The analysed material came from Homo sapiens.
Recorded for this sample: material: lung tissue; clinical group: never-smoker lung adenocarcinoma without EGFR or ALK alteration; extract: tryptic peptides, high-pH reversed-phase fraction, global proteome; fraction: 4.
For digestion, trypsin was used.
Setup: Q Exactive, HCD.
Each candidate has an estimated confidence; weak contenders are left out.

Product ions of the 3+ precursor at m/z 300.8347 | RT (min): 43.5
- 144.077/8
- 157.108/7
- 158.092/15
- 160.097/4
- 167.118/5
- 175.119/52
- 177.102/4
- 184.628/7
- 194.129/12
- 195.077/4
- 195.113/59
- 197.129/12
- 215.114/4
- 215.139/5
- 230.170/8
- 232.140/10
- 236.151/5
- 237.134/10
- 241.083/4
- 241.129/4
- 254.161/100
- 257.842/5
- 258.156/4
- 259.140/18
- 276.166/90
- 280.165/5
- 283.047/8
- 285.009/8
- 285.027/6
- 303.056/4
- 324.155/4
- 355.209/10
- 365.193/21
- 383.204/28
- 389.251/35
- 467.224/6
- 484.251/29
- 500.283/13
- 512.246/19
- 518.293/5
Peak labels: [(157.108, "y1-H2O"), (158.092, "y1-NH3"), (175.119, "y1"), (197.129, "int. IT-H2O"), (215.139, "int. IT"), (236.151, "b2-H2O"), (237.134, "b2-NH3"), (254.161, "b2"), (258.156, "y2-H2O"), (259.140, "y2-NH3"), (276.166, "y2"), (355.209, "a3"), (365.193, "b3-H2O"), (383.204, "b3"), (389.251, "y3"), (484.251, "a4"), (500.283, "y4-H2O"), (512.246, "b4"), (518.293, "y4")]
Proposed sequence: RPEEITR (prob. 99%)
PTMs: none; Chemical formula: C37H65N13O13; Calculated monoisotopic mass: 899.4825 Da; Explained intensity: 73%; Cleavages seen: 5 of 6; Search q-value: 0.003; Source protein: Mucin-5AC (MUC5AC, P98088)